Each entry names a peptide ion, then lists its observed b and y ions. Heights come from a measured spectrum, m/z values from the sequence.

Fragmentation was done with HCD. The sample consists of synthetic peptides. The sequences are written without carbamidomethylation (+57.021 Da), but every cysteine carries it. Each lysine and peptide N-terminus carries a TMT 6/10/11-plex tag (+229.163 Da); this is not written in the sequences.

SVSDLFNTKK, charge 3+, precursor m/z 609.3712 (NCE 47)
317.2022 61.0 (b1)
367.2704 4.0 (y2^2+)
376.2757 44.0 (y1)
416.2707 21.0 (b2)
417.7943 4.0 (y3^2+)
474.8158 3.0 (y4^2+)
503.3027 14.0 (b3)
548.3500 4.0 (y5^2+)
604.8920 5.0 (y6^2+)
618.3297 100.0 (b4)
705.9215 2.0 (y8^2+)
731.4137 20.0 (b5)
733.5336 4.0 (y2)
755.4557 1.0 (y9^2+)
834.5813 3.0 (y3)
878.4821 7.0 (b6)
948.6243 3.0 (y4)
992.5250 7.0 (b7)
1093.5728 1.0 (b8)
1095.6926 2.0 (y5)

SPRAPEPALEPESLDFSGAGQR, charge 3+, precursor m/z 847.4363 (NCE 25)
175.1190 4.0 (y1)
285.6817 2.0 (b3^2+)
317.2022 3.0 (b1)
321.2003 2.0 (b4^2+)
360.1990 2.0 (y3)
431.2361 1.0 (y4)
434.2479 38.0 (b6^2+)
482.7743 2.0 (b7^2+)
488.2576 3.0 (y5)
518.2928 6.0 (b8^2+)
574.8349 15.0 (b9^2+)
632.3018 38.0 (y12^2+)
639.3562 100.0 (b10^2+)
687.8826 3.0 (b11^2+)
696.8231 2.0 (y13^2+)
722.3580 33.0 (y7)
752.4039 14.0 (b12^2+)
795.9199 7.0 (b13^2+)
837.3849 16.0 (y8)
852.4619 8.0 (b14^2+)
867.4886 3.0 (b6)
909.9754 54.0 (b15^2+)
950.4690 5.0 (y9)
983.5096 6.0 (b16^2+)
1035.5785 2.0 (b8)
1037.5011 11.0 (y10)
1055.5364 2.0 (b18^2+)
1112.5532 5.0 (y21^2+)
1119.5657 3.0 (b20^2+)
1148.6625 4.0 (b9)
1166.5437 3.0 (y11)
1263.5964 44.0 (y12)
1277.7051 18.0 (b10)
1673.8130 8.0 (y16)

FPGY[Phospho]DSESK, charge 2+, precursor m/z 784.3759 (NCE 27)
376.2757 8.0 (y1)
377.2386 100.0 (b1)
463.3078 12.0 (y2)
474.2914 1.0 (b2)
592.3503 2.0 (y3)
596.2603 21.0 (y8^2+)
679.3824 21.0 (y4)
794.4093 2.0 (y5)
889.3694 17.0 (b5)
976.4015 1.0 (b6)
1094.4604 1.0 (y7)
1105.4441 5.0 (b7)
1191.5132 54.0 (y8)

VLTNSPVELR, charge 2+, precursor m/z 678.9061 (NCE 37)
175.1190 63.0 (y1)
288.2030 100.0 (y2)
329.2386 72.0 (b1)
417.2456 5.0 (y3)
442.3227 42.0 (b2)
516.3140 1.0 (y4)
543.3704 25.0 (b3)
613.3668 23.0 (y5)
657.4133 48.0 (b4)
700.3988 17.0 (y6)
744.4453 85.0 (b5)
814.4418 19.0 (y7)
841.4981 4.0 (b6)
915.4894 46.0 (y8)
940.5665 24.0 (b7)
1028.5735 78.0 (y9)
1069.6091 45.0 (b8)
1182.6931 19.0 (b9)

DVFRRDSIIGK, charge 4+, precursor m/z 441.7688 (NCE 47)
301.8503 12.0 (b5^3+)
340.1926 38.0 (b6^3+)
345.1971 70.0 (b1)
369.2032 6.0 (b7^3+)
374.2212 7.0 (b4^2+)
376.2757 17.0 (y1)
406.8979 2.0 (b8^3+)
431.2658 9.0 (y6^2+)
433.2972 100.0 (y2)
444.2656 34.0 (b2)
452.2717 6.0 (b5^2+)
509.7852 6.0 (b6^2+)
546.3813 19.0 (y3)
553.3012 6.0 (b7^2+)
591.3340 8.0 (b3)
609.8433 1.0 (b8^2+)
659.4653 1.0 (y4)
747.4351 3.0 (b4)
1018.5632 1.0 (b6)